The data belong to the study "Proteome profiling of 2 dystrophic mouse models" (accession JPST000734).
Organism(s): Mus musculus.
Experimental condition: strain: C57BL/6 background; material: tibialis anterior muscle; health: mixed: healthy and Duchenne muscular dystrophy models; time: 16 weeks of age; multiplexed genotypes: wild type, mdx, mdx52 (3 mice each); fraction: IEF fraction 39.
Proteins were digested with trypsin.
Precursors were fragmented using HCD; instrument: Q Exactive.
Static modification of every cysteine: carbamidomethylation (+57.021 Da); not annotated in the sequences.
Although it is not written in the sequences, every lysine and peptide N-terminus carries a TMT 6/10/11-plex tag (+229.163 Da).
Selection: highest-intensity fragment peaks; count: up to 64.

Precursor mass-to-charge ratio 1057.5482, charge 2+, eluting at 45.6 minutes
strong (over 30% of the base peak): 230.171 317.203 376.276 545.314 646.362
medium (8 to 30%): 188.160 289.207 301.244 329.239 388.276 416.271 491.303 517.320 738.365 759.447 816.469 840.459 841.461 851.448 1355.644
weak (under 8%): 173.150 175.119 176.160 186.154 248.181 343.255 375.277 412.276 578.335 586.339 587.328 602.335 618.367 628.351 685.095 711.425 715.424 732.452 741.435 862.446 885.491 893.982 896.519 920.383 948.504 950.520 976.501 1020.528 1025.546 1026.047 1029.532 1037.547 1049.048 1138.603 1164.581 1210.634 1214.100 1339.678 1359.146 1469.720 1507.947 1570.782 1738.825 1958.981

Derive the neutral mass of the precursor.
2113.082 Da, which is the difference m/z − 1.00728 multiplied by 2.

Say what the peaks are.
{"y1": 376.28, "y2": 491.30, "y3": 578.34, "y4": 738.37, "y5": 851.45, "y6": 950.52, "y7": 1037.55, "y8": 1138.60, "y10": 1355.64, "b1": 317.20, "b2": 416.27, "b3": 545.31, "b4": 646.36, "b5": 759.45, "b6": 816.47, "b7": 976.50, "b9": 1164.58, "b14": 1738.83, "y7-NH3": 1020.53, "b4-H2O": 628.35, "b5-H2O": 741.44, "a1": 289.21, "a2": 388.28, "a3": 517.32, "a4": 618.37, "a7": 948.50, "whole tag": 230.17}

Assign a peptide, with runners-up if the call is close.
#1 SVETLGCTSVICSDK - near certain, 99%

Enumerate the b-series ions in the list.
b1, b2, b3, b4, b5, b6, b7, b9 and b14.